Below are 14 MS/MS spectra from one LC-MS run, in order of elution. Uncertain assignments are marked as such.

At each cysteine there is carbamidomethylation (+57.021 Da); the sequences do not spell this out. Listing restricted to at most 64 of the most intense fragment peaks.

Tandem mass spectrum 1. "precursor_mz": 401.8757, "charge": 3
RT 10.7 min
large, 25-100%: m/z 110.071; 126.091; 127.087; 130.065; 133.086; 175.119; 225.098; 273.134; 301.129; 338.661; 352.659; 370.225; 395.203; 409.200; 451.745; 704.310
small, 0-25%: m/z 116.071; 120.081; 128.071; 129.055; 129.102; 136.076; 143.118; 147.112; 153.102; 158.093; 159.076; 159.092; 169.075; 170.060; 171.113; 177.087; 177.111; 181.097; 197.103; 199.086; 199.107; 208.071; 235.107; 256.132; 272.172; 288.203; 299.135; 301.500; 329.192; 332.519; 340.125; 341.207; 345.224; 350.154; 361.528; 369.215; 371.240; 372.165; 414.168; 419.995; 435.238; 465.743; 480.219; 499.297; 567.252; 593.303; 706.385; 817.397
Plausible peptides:
1. SHDGK[+42.0106]HLIPTG: 95%
Explained intensity: 36%
Observed mass: 1202.605 Da
Order not shown by the fragments: S1-H2, G4-K5, T10-G11
Annotated peaks:
b6^2	352.659
b7^2	409.200
b6	704.310
b2	225.098
immonium K(ac)-NH3	126.091
immonium H	110.071
b8^2	465.743
b7	817.397
b5	567.252
y4-H2O	369.215
y3-H2O	256.132
immonium K(ac)	143.118
internal-HDGK[+42.0106]	480.219
y2	177.087
a2	197.103
y2-H2O	159.076
b3	340.125

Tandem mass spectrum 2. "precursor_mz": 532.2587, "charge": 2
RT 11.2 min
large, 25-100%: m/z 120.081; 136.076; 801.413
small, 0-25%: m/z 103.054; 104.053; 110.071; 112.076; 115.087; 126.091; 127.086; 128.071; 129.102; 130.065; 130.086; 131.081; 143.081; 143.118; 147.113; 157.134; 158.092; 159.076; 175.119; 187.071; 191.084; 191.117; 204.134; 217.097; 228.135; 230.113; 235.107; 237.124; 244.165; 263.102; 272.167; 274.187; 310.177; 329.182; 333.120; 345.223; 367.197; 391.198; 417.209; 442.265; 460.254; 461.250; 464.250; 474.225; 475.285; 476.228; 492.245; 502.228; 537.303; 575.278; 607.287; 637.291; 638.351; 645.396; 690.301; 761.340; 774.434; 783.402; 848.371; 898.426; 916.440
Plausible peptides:
1. FDYTK[+42.0106]GYK: 99%
Explained intensity: 68%
Observed mass: 1062.503 Da
Order not shown by the fragments: none
Annotated peaks:
immonium F	120.081
immonium Y	136.076
y6	801.413
immonium K(ac)-NH3	126.091
y7	916.440
a2	235.107
y5	638.351
b2	263.102
y3	367.197
y4	537.303
y1-H2O	129.102
y1	147.113
y1-NH3	130.086
internal-TK[+42.0106]G	329.182
internal-YTK[+42.0106]G	492.245
y2	310.177
internal-K[+42.0106]GY	391.198
immonium K(ac)	143.118
y7-H2O	898.426
internal-K[+42.0106]G	228.135
y6-H2O	783.402

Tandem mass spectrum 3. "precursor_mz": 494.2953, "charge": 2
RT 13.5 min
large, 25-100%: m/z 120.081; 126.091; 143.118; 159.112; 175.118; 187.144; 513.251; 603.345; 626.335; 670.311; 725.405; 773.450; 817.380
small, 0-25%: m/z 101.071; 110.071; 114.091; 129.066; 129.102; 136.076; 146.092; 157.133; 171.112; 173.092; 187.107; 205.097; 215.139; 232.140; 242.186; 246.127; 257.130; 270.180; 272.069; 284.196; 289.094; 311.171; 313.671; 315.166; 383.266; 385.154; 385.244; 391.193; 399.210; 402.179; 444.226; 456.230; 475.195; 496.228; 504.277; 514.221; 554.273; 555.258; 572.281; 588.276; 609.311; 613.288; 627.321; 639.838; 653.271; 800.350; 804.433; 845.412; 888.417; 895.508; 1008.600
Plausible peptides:
1. TIK[+42.0106]VLSER: 80%
2. something unlisted: 20%
Observed mass: 986.576 Da
Annotated peaks:
immonium K(ac)-NH3	126.091
a2	187.144
y6	773.450
immonium K(ac)	143.118
y1	175.118
y5	603.345
y4	504.277
y3	391.193
b3	385.244
b2	215.139

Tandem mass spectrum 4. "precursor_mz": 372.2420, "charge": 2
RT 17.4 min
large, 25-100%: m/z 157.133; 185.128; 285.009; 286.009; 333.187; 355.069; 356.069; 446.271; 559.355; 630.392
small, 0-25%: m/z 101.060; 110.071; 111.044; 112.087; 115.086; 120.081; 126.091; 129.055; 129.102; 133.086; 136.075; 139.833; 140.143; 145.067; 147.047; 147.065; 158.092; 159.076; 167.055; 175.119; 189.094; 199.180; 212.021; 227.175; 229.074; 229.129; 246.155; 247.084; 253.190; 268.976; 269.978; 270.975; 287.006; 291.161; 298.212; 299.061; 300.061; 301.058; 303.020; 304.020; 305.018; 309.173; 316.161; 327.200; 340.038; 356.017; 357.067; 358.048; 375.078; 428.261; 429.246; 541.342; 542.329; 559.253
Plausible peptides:
1. LALLSAR: 95%
Explained intensity: 49%
Observed mass: 742.469 Da
Order not shown by the fragments: none
Annotated peaks:
y5	559.355
y4	446.271
a2	157.133
y6	630.392
b2	185.128
y3	333.187
y1	175.119
internal-LL-CO	199.180
y3-NH3	316.161
b3	298.212
y1-NH3	158.092
internal-LL	227.175
y2-NH3	229.129
y4-NH3	429.246
y2	246.155
immonium R-NH3	112.087
y5-NH3	542.329
internal-SA	159.076
y4-H2O	428.261
y5-H2O	541.342

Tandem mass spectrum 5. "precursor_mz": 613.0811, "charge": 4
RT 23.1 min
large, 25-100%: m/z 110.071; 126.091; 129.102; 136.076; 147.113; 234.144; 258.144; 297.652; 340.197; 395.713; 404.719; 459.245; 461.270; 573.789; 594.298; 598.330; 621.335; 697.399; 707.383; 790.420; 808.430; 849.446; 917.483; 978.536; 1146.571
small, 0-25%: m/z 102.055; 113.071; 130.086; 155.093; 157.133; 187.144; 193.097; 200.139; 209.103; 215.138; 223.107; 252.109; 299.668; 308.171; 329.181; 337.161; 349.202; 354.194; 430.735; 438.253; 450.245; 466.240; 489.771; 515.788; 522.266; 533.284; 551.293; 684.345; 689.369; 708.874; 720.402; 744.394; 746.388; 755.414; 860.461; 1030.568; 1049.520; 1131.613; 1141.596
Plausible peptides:
1. ALHEAVVEIAAAKPPACK[+42.0106]TQFR: 90%
Explained intensity: 24%
Observed mass: 2448.295 Da
Order not shown by the fragments: A1-A5, A11-K13, P15-K18, Q20-R22
Annotated peaks:
immonium K(ac)-NH3	126.091
y9^2	573.789
immonium H	110.071
y9	1146.571
b6	621.335
b8	849.446
b5	522.266
b7	720.402
y4	551.293
y13^2	744.394
a2	157.133
immonium E	102.055
y12^2	708.874
y8	1049.520
y3	450.245
y4-H2O	533.284

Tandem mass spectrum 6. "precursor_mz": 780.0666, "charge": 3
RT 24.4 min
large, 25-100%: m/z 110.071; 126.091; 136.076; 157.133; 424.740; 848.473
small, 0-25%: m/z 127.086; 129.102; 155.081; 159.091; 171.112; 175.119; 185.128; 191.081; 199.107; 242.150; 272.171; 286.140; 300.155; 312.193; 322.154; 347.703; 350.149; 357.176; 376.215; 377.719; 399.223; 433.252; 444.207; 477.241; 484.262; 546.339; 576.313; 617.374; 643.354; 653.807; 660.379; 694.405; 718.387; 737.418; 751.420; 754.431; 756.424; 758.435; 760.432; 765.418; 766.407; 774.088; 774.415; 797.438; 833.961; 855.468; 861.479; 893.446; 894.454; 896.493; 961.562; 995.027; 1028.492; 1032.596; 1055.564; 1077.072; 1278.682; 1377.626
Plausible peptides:
1. YWDKAEVDK[+42.0106]EAIPGPLHTAR: 55%
2. YWDK[+42.0106]AEVDKEAIPGPLHTAR: 30%
Localization is not certain.
Observed mass: 2337.178 Da
Annotated peaks for the first candidate:
y8	848.473
y8^2	424.740
internal-AI-CO	157.133
immonium Y	136.076
immonium H	110.071
immonium K(ac)-NH3	126.091
y1	175.119
a2	322.154
internal-AI	185.128
y7	751.420
y6^2	347.703
b2	350.149
y4	484.262
y7^2	376.215
y18^2	995.027
y6	694.405
b11	1377.626
internal-K[+42.0106]E	300.155
immonium W	159.091
internal-PG	155.081
y10	1032.596
internal-PG-CO	127.086
b10^2	653.807
internal-DK[+42.0106]	286.140
internal-DKAE	444.207
y9	961.562

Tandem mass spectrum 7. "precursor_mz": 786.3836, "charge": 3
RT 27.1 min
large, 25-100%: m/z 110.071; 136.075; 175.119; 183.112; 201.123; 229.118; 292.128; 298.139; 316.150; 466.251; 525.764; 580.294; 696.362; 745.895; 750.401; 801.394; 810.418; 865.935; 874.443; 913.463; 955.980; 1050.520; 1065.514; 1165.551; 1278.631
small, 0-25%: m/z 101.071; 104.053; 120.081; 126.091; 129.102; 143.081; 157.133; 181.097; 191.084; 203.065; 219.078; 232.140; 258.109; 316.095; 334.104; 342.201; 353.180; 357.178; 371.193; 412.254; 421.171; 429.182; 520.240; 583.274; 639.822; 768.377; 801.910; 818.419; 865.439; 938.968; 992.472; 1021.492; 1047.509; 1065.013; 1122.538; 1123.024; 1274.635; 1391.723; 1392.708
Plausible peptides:
1. LDSMYQEVILDHYK[+42.0106]NPHGR: 99%
Explained intensity: 83%
Observed mass: 2356.129 Da
Order not shown by the fragments: L1-D2, P16-H17
Annotated peaks:
b2	229.118
b3	316.150
immonium Y	136.075
y4	466.251
a2	201.123
y15^2	955.980
y8	1050.520
y14-NH3^2	865.935
y7	913.463
b3-H2O	298.139
y9	1165.551
y12^2	745.895
y10	1278.631
y13^2	810.418
y6	750.401
y5	580.294
immonium H	110.071
internal-YQ	292.128
y8^2	525.764
y11^2	696.362
y14^2	874.443
y17^2 iso1	1065.514
y1	175.119
y2	232.140
immonium K(ac)-NH3	126.091
y10^2	639.822
y11	1391.723
immonium M	104.053
internal-YQE	421.171
internal-SM-CO	191.084
internal-QE	258.109
y17^2	1065.013
internal-QEV	357.178
internal-SM	219.078
y14-H2O^2	865.439
y9^2	583.274
y13-NH3^2	801.910
internal-DSM-H2O	316.095
internal-EVI	342.201
internal-DSM	334.104
internal-YQEV	520.240
immonium Q	101.071
y16^2	1021.492
b4-H2O	429.182
internal-DS	203.065

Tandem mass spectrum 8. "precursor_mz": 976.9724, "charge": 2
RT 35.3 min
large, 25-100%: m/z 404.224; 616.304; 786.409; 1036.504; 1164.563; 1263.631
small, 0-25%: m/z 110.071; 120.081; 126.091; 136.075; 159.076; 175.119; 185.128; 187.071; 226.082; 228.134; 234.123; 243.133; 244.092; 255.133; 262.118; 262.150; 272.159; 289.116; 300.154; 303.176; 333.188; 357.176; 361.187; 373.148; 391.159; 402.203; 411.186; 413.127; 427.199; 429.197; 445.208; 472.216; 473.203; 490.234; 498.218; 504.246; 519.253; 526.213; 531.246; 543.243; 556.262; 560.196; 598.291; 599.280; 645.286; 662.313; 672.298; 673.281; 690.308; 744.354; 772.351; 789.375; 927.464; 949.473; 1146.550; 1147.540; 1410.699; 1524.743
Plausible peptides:
1. DALENFVQSYK[+42.0106]PDAASR: 99%
Explained intensity: 91%
Observed mass: 1951.930 Da
Order not shown by the fragments: D1-A2
Annotated peaks:
y6	616.304
y10	1164.563
y4	404.224
y9	1036.504
y7	786.409
y11	1263.631
b6	690.308
y8	949.473
b3	300.154
b2	187.071
y10-NH3	1147.540
y3	333.188
internal-LE	243.133
b6-NH3	673.281
y1	175.119
b5-NH3	526.213
y2	262.150
b4	429.197
y12	1410.699
internal-LEN	357.176
internal-NF	262.118
y13	1524.743
immonium K(ac)-NH3	126.091
internal-ENF	391.159
y10-H2O	1146.550
immonium F	120.081
b7-NH3	772.351
internal-EN	244.092
b5	543.243
internal-NFV	361.187
y6-NH3	599.280
b7	789.375
internal-NF-CO	234.123
y5	519.253
a3	272.159
a2	159.076
internal-ENF-H2O	373.148
internal-LENF	504.246
immonium Y	136.075
a6	662.313
internal-AL	185.128
b6-H2O	672.298
internal-EN-H2O	226.082
internal-VQ	228.134
y6-H2O	598.291
b4-H2O	411.186

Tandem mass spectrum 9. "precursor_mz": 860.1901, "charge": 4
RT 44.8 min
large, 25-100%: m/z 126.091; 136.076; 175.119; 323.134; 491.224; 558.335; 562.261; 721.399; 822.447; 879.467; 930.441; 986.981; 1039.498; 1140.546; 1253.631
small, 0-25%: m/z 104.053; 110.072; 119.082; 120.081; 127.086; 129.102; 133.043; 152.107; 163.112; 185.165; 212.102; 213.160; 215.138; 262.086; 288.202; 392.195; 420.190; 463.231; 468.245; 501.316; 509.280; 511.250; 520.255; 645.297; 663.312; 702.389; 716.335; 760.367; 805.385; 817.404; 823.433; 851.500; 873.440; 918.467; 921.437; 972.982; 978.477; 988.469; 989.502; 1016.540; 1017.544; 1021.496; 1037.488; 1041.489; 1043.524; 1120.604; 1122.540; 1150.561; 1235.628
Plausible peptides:
1. EPNPAATAALAK[+42.0106]ACHQEGLLVLTCGTYGNVLR: 90%
Explained intensity: 74%
Observed mass: 3436.731 Da
Order not shown by the fragments: E1-G18, N29-V30
Annotated peaks:
y8	879.467
y10	1140.546
y9	1039.498
y5	558.335
b5-H2O	491.224
y6	721.399
b3-H2O	323.134
y1	175.119
b19^2	986.981
b18^2	930.441
immonium Y	136.076
b6-H2O	562.261
y7	822.447
immonium K(ac)-NH3	126.091
y11	1253.631
b9-H2O	805.385
internal-LV	213.160
y2	288.202
b4-H2O	420.190
b20^2	1043.524
immonium H	110.072
internal-LV-CO	185.165
y10-H2O	1122.540
immonium C(cam)	133.043
b7-H2O	663.312
b18-H2O^2	921.437
internal-PN	212.102
b10-H2O	918.467
internal-TC	262.086
internal-LT	215.138
y9^2	520.255
y9-H2O	1021.496
y4	501.316
y11-H2O	1235.628
y9-H2O^2	511.250
b11-H2O	989.502

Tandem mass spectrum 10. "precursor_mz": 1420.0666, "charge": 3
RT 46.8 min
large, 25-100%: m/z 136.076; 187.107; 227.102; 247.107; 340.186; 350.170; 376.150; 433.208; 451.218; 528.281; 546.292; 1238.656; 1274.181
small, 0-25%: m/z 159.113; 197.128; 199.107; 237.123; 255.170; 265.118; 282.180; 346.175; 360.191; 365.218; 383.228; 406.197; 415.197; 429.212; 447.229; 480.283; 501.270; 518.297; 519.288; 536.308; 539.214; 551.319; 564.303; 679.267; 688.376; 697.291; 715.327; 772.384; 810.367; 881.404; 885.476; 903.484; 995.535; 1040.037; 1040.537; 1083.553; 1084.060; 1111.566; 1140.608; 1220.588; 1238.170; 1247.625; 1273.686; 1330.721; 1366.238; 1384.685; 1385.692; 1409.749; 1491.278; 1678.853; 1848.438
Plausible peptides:
1. SVYTLPELPYDYSALAPVISPEIIELHHDK[+42.0106]HHAAYVK: 90%
Explained intensity: 65%
Observed mass: 4257.178 Da
Order not shown by the fragments: S1-V2, P6-L8, P9-L15, P17-I19, P21-L26, H28-D29, K30-H31, A34-K37
Annotated peaks:
b4-H2O	433.208
b4	451.218
b5-H2O	546.292
internal-LPE	340.186
internal-PE	227.102
b2	187.107
immonium Y	136.076
internal-YT-H2O	247.107
internal-PYD	376.150
b3	350.170
y21^2	1238.170
internal-YT	265.118
a2	159.113
b5	564.303
a5	536.308
y6	688.376
y8	995.535
y18^2 iso1	1084.060
internal-PELPYD	715.327
y17^2 iso1	1040.537
internal-PYDY	539.214
y5	551.319
y4	480.283
b8-H2O	885.476
internal-LAP	282.180
y10	1247.625
y22^2	1273.686
y17^2	1040.037
b7-H2O	772.384
y11 iso1	1385.692
internal-YT-CO	237.123
y18^2	1083.553
internal-PE-CO	199.107
internal-PV	197.128
y11	1384.685
b8	903.484

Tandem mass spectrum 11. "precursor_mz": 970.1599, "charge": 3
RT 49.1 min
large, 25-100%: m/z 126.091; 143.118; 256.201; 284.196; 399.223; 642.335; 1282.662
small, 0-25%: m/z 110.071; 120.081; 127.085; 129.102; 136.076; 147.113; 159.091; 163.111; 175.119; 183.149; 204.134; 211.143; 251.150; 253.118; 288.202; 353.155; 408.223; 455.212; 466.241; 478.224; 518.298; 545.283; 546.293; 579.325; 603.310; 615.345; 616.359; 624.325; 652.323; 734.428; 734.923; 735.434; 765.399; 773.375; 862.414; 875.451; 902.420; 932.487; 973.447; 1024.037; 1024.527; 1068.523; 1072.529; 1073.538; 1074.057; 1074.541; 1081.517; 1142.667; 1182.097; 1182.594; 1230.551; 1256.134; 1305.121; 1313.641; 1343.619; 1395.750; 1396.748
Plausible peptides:
1. K[+42.0106]LDFGCVWINTHIPLVAEMPHGGFK: 99%
Explained intensity: 77%
Observed mass: 2907.458 Da
Order not shown by the fragments: K1-L2, C6-V7, W8-H12, P14-L15, G22-F24
Annotated peaks:
a2	256.201
immonium K(ac)-NH3	126.091
y12	1282.662
b3	399.223
y6	642.335
b2	284.196
a1	143.118
immonium H	110.071
y9	973.447
b20^2	1182.594
y7	773.375
y4	408.223
internal-INTH	466.241
immonium F	120.081
y10 iso2	1074.541
y10 iso1	1073.538
internal-NTH	353.155
internal-IP-CO	183.149
a4	518.298
y10	1072.529
y8	902.420
y1-H2O	129.102
y13 iso1	1396.748
internal-IP	211.143
b4	546.293
y13	1395.750
y5	545.283
internal-HI	251.150
y21^2	1182.097
immonium W	159.091
b7	862.414
y1	147.113
y18^2	1024.037
y9-H2O^2	478.224
b5	603.310

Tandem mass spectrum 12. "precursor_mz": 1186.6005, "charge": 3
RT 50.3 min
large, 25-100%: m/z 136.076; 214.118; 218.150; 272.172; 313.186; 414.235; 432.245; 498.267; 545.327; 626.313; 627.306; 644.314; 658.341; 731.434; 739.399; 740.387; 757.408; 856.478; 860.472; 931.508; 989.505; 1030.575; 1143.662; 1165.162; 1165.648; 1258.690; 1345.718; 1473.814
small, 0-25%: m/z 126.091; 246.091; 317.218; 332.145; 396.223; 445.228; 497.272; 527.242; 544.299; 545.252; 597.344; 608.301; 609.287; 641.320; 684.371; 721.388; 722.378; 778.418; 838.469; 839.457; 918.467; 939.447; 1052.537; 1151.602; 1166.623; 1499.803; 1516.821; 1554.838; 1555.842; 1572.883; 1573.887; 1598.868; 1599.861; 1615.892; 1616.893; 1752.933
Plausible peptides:
1. AHPAMFNK[+42.0106]IVAEYYGAPTPINQLASFSVPEPR: 90%
Explained intensity: 17%
Observed mass: 3556.780 Da
Order not shown by the fragments: A1-K8, A11-A16, P17-T18, P19-L23, S25-F26, P29-E30, P31-R32
Annotated peaks:
y4	498.267
y2	272.172
immonium Y	136.076
y9	989.505
b9	1052.537
y8	918.467
y16	1752.933
y6	684.371
b10	1151.602
b8	939.447
immonium K(ac)-NH3	126.091
y14 iso1	1555.842
y5	597.344
y14	1554.838

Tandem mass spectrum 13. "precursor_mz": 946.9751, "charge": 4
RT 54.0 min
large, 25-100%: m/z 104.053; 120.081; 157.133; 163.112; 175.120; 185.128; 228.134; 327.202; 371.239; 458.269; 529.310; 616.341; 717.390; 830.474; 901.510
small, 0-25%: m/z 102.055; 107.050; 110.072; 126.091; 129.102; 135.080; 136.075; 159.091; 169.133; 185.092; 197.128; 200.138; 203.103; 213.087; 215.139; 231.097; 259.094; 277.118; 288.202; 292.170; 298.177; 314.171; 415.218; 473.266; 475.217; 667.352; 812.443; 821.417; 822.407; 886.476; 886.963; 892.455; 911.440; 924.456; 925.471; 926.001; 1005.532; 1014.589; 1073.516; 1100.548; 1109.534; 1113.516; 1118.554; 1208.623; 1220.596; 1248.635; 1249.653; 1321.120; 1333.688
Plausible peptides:
1. AIETPDDK[+42.0106]TIVFHLPQANSDFEEMLALTSASPVR: 90%
Explained intensity: 60%
Observed mass: 3783.871 Da
Order not shown by the fragments: A1-I2, P5-M24, P32-V33
Annotated peaks:
y7	717.390
y6	616.341
y5	529.310
a2	157.133
immonium F	120.081
y4	458.269
y9	901.510
b2	185.128
y8	830.474
immonium M	104.053
y1	175.120
y3	371.239
immonium K(ac)-NH3	126.091
immonium E	102.055
internal-SP	185.092
b3	314.171
b4	415.218
internal-PD	213.087
y10	1014.589
immonium H	110.072
internal-ET-CO	203.103
internal-PV	197.128
internal-PV-CO	169.133
internal-FE	277.118
internal-EE	259.094
y20-NH3^2	1073.516
b10-NH3	1109.534
internal-ET	231.097
internal-TI	215.139

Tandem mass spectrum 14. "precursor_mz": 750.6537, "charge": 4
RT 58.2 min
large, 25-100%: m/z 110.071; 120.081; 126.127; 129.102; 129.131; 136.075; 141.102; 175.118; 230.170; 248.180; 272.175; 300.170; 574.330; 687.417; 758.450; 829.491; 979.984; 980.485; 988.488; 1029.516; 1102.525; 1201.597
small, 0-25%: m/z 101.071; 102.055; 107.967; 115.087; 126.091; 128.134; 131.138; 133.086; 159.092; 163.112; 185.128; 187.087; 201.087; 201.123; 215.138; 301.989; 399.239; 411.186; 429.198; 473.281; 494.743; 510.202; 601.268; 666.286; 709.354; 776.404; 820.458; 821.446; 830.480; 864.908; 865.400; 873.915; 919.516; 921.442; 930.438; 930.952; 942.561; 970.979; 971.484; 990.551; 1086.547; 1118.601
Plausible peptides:
1. EALDIPVFHDDQHGTAIVVLAALTNALR: 90%
Explained intensity: 38%
Observed mass: 2998.586 Da
Order not shown by the fragments: E1-A2, L3-D4, I5-A16, N25-L27
Annotated peaks:
immonium H	110.071
immonium F	120.081
y7	758.450
y5	574.330
b18^2 iso1	980.485
y8	829.491
y6	687.417
b19^2	1029.516
b18^2	979.984
y1	175.118
b17^2	930.438
b17-H2O^2	921.442
b18-H2O^2 iso1	971.484
immonium Q	101.071
y4	473.281
a1	102.055
b2	201.087
b16-NH3^2	865.400
b18-H2O^2	970.979
b16^2	873.915
y9	942.561
b16-H2O^2	864.908
b4	429.198
b4-H2O	411.186

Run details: Sample species: Streptomyces coelicolor. The study maps lysine acetylation and succinylation in Streptomyces coelicolor and tests how deleting the sirtuin-type deacylases CobB1 and CobB2 changes them. Wild type was profiled for the acetylome, and wild type, ∆SccobB1 and ∆SccobB2 were quantified in three biological replicates after antibody enrichment of acetylated or succinylated peptides. Protease used: trypsin. Instrument = Q Exactive HF-X; fragmentation = HCD.